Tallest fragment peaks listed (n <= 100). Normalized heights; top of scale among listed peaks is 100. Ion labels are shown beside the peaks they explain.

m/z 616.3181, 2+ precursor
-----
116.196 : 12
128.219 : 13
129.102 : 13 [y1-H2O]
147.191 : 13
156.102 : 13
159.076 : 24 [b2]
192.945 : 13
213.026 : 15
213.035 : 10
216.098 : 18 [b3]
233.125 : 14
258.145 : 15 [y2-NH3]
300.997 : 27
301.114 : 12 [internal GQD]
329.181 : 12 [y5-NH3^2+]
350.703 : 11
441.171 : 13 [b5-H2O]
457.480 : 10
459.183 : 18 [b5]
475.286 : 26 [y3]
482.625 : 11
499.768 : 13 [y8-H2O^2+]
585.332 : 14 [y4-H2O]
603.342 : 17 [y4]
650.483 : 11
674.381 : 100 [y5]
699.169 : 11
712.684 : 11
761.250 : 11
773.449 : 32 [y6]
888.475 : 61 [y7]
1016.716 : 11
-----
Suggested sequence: TGGQDVAQK(+72.02)QK
Probability correct: 70%
Runners-up: TGGQDVAQKQK(+72.02) (confidence 15%)

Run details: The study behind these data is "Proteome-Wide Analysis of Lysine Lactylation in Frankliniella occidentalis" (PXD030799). Derived from Frankliniella sp. BIOUG14947-G11. Survey of lysine lactylation across the proteome of the western flower thrips, a vector of plant viruses. Whole thrips proteins were digested and lactylated peptides were enriched with an anti-lactyllysine antibody; there are no experimental groups. Recorded for this sample: material: whole insect; extract: anti-lactyllysine immunoaffinity enrichment. Enzyme used for proteolysis: trypsin. The fragmentation method was HCD, and the measurements were made on Q Exactive HF.